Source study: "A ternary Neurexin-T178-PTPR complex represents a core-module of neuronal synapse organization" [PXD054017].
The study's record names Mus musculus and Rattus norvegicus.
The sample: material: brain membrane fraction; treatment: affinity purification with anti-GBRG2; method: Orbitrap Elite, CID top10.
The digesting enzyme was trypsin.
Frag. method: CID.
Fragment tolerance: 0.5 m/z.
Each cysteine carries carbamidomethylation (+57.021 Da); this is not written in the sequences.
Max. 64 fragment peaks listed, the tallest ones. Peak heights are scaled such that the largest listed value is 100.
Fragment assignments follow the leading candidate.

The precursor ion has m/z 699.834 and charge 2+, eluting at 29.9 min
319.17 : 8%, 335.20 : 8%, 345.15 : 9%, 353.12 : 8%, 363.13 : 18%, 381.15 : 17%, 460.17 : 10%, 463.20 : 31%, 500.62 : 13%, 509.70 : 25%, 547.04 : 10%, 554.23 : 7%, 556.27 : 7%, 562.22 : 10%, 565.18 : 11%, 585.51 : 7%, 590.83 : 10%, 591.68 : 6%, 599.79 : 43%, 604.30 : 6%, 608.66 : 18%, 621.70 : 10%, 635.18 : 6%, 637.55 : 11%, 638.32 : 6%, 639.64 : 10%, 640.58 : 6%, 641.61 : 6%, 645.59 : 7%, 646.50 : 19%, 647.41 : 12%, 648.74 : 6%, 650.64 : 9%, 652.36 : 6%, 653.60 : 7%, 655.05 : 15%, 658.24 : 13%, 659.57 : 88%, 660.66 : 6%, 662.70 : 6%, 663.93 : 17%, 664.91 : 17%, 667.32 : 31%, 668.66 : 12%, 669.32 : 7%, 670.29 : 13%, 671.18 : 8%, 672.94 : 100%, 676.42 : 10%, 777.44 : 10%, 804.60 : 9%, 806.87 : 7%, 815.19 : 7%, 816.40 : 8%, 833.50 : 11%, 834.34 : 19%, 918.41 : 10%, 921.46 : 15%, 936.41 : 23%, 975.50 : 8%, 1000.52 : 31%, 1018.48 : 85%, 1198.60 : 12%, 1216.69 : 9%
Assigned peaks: 1018.48 -> y11; 599.79 -> y13-H2O^2+; 463.20 -> y5; 509.70 -> y11^2+; 936.41 -> b10; 834.34 -> y9; 363.13 -> b4-H2O; 381.15 -> b4; 921.46 -> y10; 1198.60 -> y13-H2O; 565.18 -> b6; 637.55 -> y14^2+; 777.44 -> y8; 918.41 -> b10-H2O; 676.42 -> y7; 460.17 -> b5-H2O; 562.22 -> y6; 1216.69 -> y13; 353.12 -> a4; 816.40 -> y9-H2O; 319.17 -> y3; 975.50 -> b11-H2O; 604.30 -> b7-H2O
Candidate peptides:
1. [Formyl]-PGPTPSGTNVGSSGR, probability 0.85
2. something else, probability 0.15
Modified residues: formylation on the N-terminus; Formula: C56H91N19O23; Intensity explained: 40%; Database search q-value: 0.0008; Source protein: Protein transport protein Sec61 subunit beta (Sec61b, Q9CQS8); Position in protein: 2-16; Observed mass: 1397.653 Da; Residues the ladder does not order: P3-T4, G11-S12, S13-R15